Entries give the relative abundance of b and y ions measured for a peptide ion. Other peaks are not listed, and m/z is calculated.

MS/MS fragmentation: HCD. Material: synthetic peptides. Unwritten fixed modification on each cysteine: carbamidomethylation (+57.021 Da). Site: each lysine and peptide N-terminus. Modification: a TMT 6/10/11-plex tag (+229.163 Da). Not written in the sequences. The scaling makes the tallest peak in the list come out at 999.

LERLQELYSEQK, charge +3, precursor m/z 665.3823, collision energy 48
314.703	452	b3^2
343.254	712	b1
371.245	55	b4^2
376.276	999	y1
435.274	205	b5^2
472.297	684	b2
499.795	671	b6^2
504.334	547	y2
556.337	246	b7^2
628.398	137	b3
633.377	219	y3
637.869	110	b8^2
720.409	410	y4
741.482	219	b4
745.906	27	b10^2
826.446	27	y11^2
869.541	68	b5
883.472	150	y5
996.556	41	y6
998.583	192	b6
1111.667	41	b7
1361.763	27	b9
1490.805	27	b10

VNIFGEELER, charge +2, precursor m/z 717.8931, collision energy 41
175.119	999	y1
304.162	90	y2
329.239	410	b1
417.246	280	y3
443.282	629	b2
546.288	190	y4
556.366	380	b3
675.331	20	y5
703.434	170	b4
732.352	100	y6
760.456	170	b5
879.421	140	y7
889.498	220	b6
992.505	70	y8
1018.541	170	b7
1106.548	160	y9
1131.625	20	b8
1260.667	50	b9

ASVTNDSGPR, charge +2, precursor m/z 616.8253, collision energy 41
175.119	200	y1
301.207	230	b1
329.193	30	y3
388.239	200	b2
416.225	999	y4
487.308	180	b3
588.355	130	b4
702.398	50	b5
746.343	90	y7
817.425	450	b6
845.411	30	y8
904.457	110	b7
932.443	150	y9
961.479	40	b8

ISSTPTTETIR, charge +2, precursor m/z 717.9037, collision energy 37
175.119	999	y1
288.203	110	y2
343.254	539	b1
389.251	350	y3
430.286	250	b2
517.318	240	b3
518.293	60	y4
618.366	739	b4
720.389	30	y6
816.466	200	b6
817.441	440	y7
917.514	140	b7
918.489	160	y8
1005.521	210	y9
1046.557	240	b8
1092.553	849	y10
1147.604	160	b9

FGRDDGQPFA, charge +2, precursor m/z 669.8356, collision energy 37
237.123	271	y2
334.176	508	y3
377.239	68	b1
410.711	999	b5^2
434.260	34	b2
439.222	152	b6^2
503.251	491	b7^2
551.778	339	b8^2
625.312	152	b9^2
705.388	34	b4
820.415	68	b5
877.437	85	b6
962.433	34	y9
1005.495	169	b7

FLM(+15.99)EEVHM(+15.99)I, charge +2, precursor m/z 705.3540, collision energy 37
132.102	11	y1
279.137	321	y2
377.239	241	b1
416.196	299	y3
490.323	299	b2
515.265	57	y4
566.289	390	b7^2
637.358	218	b3
766.401	310	b4
895.443	999	b5
994.512	873	b6
1131.571	34	b7

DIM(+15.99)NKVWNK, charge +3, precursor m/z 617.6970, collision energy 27
345.197	250	b1
376.276	250	y1
490.319	250	y2
538.812	250	b5^2
588.347	999	b6^2
676.398	500	y3

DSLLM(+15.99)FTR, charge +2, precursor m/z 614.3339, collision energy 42
175.119	859	y1
276.167	110	y2
345.197	509	b1
423.235	210	y3
432.229	500	b2
545.313	999	b3
658.397	809	b4
805.433	80	b5
883.471	40	y7

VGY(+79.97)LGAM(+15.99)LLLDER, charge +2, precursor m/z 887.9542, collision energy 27
175.119	170	y1
304.162	999	y2
329.239	240	b1
386.260	40	b2
419.188	70	y3
532.273	70	y4
629.290	70	b3
645.357	40	y5
742.374	50	b4
758.441	40	y6
799.395	30	b5
870.432	80	b6
1017.468	40	b7
1033.535	20	y9
1130.552	40	b8
1243.636	40	b9
1356.720	40	b10
1446.670	50	y12
1471.747	150	b11

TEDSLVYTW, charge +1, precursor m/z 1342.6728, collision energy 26
331.218	20	b1
460.260	50	b2
575.287	280	b3
662.319	120	b4
775.404	490	b5
874.472	999	b6
1037.535	689	b7
1138.583	490	b8

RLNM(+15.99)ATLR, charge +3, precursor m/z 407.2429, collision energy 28
175.119	999	y1
389.251	749	y3
460.288	500	y4
466.763	749	b6^2
523.305	500	b7^2

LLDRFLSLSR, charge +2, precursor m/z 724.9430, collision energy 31
175.119	609	y1
262.151	60	y2
343.254	110	b1
375.235	20	y3
439.764	450	y7^2
456.338	70	b2
462.267	50	y4
497.277	30	y8^2
537.829	20	b7^2
553.819	40	y9^2
571.365	999	b3
575.351	50	y5
637.887	220	b9^2
722.420	250	y6
727.466	100	b4
878.521	649	y7
987.619	50	b6
1074.651	40	b7
1187.735	40	b8
1274.767	340	b9

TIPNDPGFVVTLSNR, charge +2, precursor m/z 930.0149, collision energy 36
175.119	50	y1
289.162	10	y2
331.218	490	b1
376.194	30	y3
444.302	420	b2
489.278	20	y4
590.326	40	y5
655.398	30	b4
689.394	30	y6
708.367	10	y13^2
770.425	380	b5
788.462	20	y7
924.499	30	b7
992.552	20	y9
1071.567	70	b8
1089.605	999	y10
1170.636	20	b9
1204.632	20	y11
1269.704	10	b10
1318.675	10	y12
1370.752	10	b11
1415.728	290	y13
1528.812	20	y14